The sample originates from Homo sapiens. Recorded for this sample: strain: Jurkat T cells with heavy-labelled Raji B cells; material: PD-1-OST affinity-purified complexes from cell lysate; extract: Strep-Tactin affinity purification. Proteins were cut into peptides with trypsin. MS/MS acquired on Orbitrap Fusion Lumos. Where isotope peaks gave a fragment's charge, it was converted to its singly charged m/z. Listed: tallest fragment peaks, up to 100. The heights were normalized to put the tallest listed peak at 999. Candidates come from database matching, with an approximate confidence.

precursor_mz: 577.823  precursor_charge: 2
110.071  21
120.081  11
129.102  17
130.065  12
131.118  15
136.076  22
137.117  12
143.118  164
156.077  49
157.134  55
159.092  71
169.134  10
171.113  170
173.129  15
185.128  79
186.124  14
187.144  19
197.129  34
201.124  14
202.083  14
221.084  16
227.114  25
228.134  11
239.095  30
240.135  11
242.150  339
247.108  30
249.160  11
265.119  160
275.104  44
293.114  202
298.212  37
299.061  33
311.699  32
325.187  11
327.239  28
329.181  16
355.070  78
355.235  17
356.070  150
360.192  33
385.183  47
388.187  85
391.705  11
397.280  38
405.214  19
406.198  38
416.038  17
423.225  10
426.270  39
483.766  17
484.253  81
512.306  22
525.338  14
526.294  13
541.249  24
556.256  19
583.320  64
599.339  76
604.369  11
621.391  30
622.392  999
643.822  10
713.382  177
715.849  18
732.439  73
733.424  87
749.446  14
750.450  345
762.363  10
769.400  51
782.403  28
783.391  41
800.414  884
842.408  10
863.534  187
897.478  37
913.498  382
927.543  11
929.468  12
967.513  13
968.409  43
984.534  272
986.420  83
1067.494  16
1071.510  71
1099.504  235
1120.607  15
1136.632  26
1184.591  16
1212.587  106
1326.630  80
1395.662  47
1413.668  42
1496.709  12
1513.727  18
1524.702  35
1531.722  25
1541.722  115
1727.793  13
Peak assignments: 185.128 (y1); 298.212 (y2); 397.280 (y3); 512.306 (y4); 599.339 (y5); 713.382 (y6); 800.414 (y7); 913.498 (y8); 984.534 (y9); 171.113 (b2); 242.150 (b3); 355.235 (b4); 782.403 (y7-H2O); 783.391 (y7-NH3); 391.705 (y7-H2O(2+)); 967.513 (y9-NH3); 483.766 (y9-H2O(2+)); 484.253 (y9-NH3(2+)); 143.118 (a2); 327.239 (a4)
Top hit: GLALSNSDVIR[+10.0083]
Conf.: 0.99
Close rivals: none close
Mods: a heavy SILAC label on R11; Elemental formula: C42[13C]6H85N11[15N]4O17; Calculated mass: 1153.6331 Da; Explained intensity: 39%; Taxon: Homo sapiens; Precursor neutral mass: 1153.631 Da